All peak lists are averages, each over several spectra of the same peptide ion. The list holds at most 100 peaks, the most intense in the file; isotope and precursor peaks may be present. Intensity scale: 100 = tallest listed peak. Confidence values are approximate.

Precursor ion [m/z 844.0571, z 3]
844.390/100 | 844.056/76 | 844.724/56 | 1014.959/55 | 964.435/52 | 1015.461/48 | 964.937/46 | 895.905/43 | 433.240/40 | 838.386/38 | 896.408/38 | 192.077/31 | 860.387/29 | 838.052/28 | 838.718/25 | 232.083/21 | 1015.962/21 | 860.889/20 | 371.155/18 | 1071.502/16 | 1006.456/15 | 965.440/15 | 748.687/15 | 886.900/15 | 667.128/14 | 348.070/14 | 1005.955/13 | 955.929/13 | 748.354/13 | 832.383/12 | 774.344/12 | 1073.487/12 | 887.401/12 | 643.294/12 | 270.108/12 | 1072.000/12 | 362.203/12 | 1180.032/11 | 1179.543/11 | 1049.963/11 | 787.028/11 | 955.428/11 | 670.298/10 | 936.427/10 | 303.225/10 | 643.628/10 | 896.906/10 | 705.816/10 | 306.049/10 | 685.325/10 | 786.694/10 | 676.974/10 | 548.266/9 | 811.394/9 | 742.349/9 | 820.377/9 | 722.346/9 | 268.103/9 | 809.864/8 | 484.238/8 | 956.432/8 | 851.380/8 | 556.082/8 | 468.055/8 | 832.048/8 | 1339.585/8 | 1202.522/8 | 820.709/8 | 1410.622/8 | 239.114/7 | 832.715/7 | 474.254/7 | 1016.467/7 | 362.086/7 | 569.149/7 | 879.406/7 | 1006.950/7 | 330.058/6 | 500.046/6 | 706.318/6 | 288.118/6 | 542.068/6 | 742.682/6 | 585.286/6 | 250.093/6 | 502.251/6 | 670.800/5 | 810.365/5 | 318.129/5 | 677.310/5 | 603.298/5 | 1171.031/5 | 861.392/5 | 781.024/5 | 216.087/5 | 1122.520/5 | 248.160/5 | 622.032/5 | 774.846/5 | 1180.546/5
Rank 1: ATDTLTHATAHAHEHGH[Carbamidomethyl]HDAGGTK
Est. probability: 45%
Not ruled out: ATDTLTHATAHAHEHGHH[Carbamidomethyl]DAGGTK, probability 45%; ATDTLTHATAHAHEH[Carbamidomethyl]GHHDAGGTK, probability 10%
These differ only in where the modification sits.
Protein's organism: Escherichia coli
Labelled peaks for the first candidate: 239.11 internal-TH; 248.16 y2+; 270.11 b3-H2O+; 288.12 b3+; 318.13 internal-TDT; 362.20 y4+; 371.16 b4-H2O+; 433.24 y5+; 474.25 a5+; 484.24 b5-H2O+; 502.25 b5+; 548.27 y6+; 585.29 b6-H2O+; 603.30 b6+; 670.30 y12++; 670.80 y12++ 13C; 685.33 y7+; 705.82 y13++; 706.32 y13++ 13C; 722.35 b7-H2O+; 748.35 y21+++; 748.69 y21+++ 13C; 774.34 y14++; 774.85 y14++ 13C; 786.69 y22+++; 787.03 y22+++ 13C; 809.86 y15++; 810.37 y15++ 13C; 811.39 b8+; 820.38 y23+++; 820.71 y23+++ 13C; 838.05 parent-H2O+++; 838.39 parent-H2O+++ 13C; 838.72 parent-H2O+++ 13C2; 844.06 parent+++; 844.39 parent+++ 13C; 844.72 parent+++ 13C2; 851.38 y16-H2O++; 860.39 y16++; 860.89 y16++ 13C; 861.39 y16++ 13C2; 879.41 y8+; 886.90 y17-H2O++; 887.40 y17-H2O++ 13C; 895.91 y17++; 896.41 y17++ 13C; 896.91 y17++ 13C2; 936.43 y9+; 955.43 y18-H2O++; 955.93 y18-H2O++ 13C; 956.43 y18-H2O++ 13C2; 964.44 y18++; 964.94 y18++ 13C; 965.44 y18++ 13C2; 1005.96 y19-H2O++; 1006.46 y19-H2O++ 13C; 1006.95 y19-H2O++ 13C2; 1014.96 y19++; 1015.46 y19++ 13C; 1015.96 y19++ 13C2; 1016.47 y19++ 13C3; 1071.50 y20++; 1072.00 y20++ 13C; 1073.49 y10+; 1171.03 y22-NH3++; 1179.54 y22++; 1180.03 y22++ 13C; 1180.55 y22++ 13C2; 1202.52 y11+; 1339.59 y12+; 1410.62 y13+

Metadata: Origin (species): Escherichia coli. Fragmentation was carried out by HCD.